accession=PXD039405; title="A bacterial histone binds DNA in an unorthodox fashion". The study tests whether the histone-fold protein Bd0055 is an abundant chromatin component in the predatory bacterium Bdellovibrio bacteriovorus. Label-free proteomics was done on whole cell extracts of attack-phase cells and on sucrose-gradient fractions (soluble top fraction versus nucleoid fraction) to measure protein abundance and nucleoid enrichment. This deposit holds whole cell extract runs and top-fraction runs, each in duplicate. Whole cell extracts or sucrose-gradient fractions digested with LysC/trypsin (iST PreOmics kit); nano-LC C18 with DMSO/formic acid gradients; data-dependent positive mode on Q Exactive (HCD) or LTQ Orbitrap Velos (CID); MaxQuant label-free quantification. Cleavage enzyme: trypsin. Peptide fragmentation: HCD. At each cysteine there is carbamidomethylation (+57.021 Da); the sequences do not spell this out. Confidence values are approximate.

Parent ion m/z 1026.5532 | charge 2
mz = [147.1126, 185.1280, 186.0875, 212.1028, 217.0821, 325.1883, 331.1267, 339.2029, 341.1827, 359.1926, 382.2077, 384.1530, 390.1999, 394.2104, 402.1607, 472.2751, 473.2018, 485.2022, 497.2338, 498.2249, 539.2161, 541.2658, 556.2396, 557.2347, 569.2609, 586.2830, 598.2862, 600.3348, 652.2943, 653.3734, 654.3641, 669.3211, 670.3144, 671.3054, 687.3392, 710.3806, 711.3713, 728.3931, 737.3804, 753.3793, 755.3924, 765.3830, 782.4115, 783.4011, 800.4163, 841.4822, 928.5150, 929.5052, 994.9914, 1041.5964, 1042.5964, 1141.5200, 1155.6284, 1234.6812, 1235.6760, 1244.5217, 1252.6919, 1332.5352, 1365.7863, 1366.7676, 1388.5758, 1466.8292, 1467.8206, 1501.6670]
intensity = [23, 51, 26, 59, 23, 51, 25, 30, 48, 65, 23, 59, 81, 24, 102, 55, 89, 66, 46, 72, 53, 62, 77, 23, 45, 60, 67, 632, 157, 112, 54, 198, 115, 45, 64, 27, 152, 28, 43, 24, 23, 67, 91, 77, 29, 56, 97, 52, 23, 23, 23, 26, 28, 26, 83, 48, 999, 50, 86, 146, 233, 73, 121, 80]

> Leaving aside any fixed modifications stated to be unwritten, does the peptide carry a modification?
No.

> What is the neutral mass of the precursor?
The calculation (m/z − 1.00728) × 2 returns 2051.092 Da.

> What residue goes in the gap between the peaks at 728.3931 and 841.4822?
The gap is 113.0891, which matches leucine or isoleucine (L/I), residue mass 113.0841.

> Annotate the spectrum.
147.1126,y1 +K
390.1999,y4 +GAD
600.3348,y6 +PL
728.3931,y7 +Q
841.4822,y8 +L
928.5150,y9 +S
1041.5964,y10 +L
1155.6284,y11 +N
1252.6919,y12 +P
1365.7863,y13 +I
1466.8292,y14 +T
185.1280,b2 +IA
586.2830,b6
687.3392,b7 +T
800.4163,b8 +I
710.3806,y7-H2O
711.3713,y7-NH3
1234.6812,y12-H2O
1235.6760,y12-NH3
497.2338,b5-H2O
498.2249,b5-NH3
569.2609,b6-NH3
669.3211,b7-H2O
670.3144,b7-NH3
782.4115,b8-H2O
783.4011,b8-NH3
186.0875,int NA
212.1028,int PN
217.0821,int TD
325.1883,int IPN
331.1267,int TDN
339.2029,int LQP
402.1607,int ATDN
1042.5964,y10 isotope
1467.8206,y14 isotope

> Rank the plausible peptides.
IATDNATIPNLSLQPLGADK (99%)

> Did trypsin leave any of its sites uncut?
No, none.

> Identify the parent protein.
Cytochrome c domain-containing protein (B9G79_12920, A0A1Z3NAA3, Bdellovibrio bacteriovorus), residues 226 to 245.

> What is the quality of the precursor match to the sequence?
Computed m/z 1026.5522, giving +1.0 ppm error.

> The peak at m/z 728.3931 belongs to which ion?
m/z 728.3931 is identified as y7, representing the last 7 residues (QPLGADK), charge 1+.